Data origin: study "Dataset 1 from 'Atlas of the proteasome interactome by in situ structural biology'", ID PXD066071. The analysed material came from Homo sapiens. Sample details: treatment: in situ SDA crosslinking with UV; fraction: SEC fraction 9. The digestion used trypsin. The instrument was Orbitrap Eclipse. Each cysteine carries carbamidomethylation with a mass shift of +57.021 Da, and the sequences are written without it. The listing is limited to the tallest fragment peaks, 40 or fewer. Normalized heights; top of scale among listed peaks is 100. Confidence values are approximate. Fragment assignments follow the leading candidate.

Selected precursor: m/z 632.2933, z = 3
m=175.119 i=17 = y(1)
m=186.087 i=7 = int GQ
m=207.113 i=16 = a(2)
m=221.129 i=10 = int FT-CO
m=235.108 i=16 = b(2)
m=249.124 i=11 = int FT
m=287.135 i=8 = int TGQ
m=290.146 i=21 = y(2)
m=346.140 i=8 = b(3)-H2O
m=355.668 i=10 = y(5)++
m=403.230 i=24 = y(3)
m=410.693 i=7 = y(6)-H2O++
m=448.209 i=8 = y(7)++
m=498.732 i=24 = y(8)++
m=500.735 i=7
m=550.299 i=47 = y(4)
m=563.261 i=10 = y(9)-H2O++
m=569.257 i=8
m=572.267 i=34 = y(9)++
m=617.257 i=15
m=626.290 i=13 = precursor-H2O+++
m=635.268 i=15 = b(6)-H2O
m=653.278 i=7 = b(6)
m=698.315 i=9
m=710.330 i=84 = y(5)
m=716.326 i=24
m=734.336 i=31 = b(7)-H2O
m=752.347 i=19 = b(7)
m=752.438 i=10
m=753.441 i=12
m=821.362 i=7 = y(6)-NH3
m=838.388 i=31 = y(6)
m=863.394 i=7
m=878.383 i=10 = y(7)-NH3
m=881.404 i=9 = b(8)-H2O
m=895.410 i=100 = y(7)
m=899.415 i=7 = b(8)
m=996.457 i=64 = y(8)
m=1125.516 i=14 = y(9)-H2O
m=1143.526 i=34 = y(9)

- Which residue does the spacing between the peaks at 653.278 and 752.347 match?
  The separation is 99.069, consistent with valine (V) at residue mass 99.068.

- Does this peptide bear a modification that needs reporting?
  No modification to report.

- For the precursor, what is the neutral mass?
  Take the m/z, subtract 1.00728, multiply what remains by 3, and you get 1893.858 Da.

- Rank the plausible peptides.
  FSESTTVFTGQCFIDR
Certainty: high
Also possible: none